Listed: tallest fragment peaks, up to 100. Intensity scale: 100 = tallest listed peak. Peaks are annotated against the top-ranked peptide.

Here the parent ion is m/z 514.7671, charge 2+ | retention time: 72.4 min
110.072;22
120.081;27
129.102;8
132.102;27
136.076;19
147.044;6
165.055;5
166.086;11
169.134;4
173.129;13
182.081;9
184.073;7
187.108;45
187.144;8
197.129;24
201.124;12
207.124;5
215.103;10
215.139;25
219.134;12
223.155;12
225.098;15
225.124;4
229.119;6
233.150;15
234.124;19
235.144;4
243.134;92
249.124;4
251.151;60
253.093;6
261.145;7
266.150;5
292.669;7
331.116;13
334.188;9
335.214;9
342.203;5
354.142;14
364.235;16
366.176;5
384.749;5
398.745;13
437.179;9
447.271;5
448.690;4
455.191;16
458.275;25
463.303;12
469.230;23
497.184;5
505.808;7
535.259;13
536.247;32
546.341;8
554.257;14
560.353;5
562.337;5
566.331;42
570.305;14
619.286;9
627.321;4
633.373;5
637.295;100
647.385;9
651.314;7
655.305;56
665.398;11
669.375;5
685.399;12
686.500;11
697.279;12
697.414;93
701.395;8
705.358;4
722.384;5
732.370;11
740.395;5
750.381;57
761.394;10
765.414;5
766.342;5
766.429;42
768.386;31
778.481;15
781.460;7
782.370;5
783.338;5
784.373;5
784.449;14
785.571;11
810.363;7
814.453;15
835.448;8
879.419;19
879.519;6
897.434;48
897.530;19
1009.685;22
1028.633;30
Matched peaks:
ion	m/z
y1	132.10
y2	261.15
b2	225.10
b3	354.14
b4	455.19
b5	554.26
b6	655.31
b7	768.39
b8	897.43
y2-H2O	243.13
b4-H2O	437.18
b5-H2O	536.25
b6-H2O	637.30
b7-H2O	750.38
b8-H2O	879.42
a7	740.40
imm. H	110.07
Proposed sequence: SHETVTIEL [firm]
Mods: none; Elemental formula: C44H73N11O17; Precursor mass error: +1.0 ppm; Explained intensity: 34%; Protein: Small nuclear ribonucleoprotein Sm D1 (SNRPD1, P62314); Protein's organism: Homo sapiens; Neutral mass: 1027.520 Da
Likely also present: IHIVPHVTI/2 at m/z 514.82, with y2 233.15, b2 251.15, b3 364.24, b4 463.30, b5 560.35, y5 566.33, y6 665.40, b6 697.41, y7 778.48, b8 897.53

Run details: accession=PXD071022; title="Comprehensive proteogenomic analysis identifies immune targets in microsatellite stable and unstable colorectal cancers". The origin of the sample is Homo sapiens. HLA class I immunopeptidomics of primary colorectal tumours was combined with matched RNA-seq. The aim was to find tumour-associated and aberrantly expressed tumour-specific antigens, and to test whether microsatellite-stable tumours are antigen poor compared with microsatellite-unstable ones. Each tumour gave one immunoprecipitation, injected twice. Experimental condition: material: primary tumor tissue (colon); clinical group: colorectal adenocarcinoma; extract: HLA class I peptides (W6/32 immunoprecipitation). No protease was used to prepare these peptides. Note that the instrument was Orbitrap Ascend.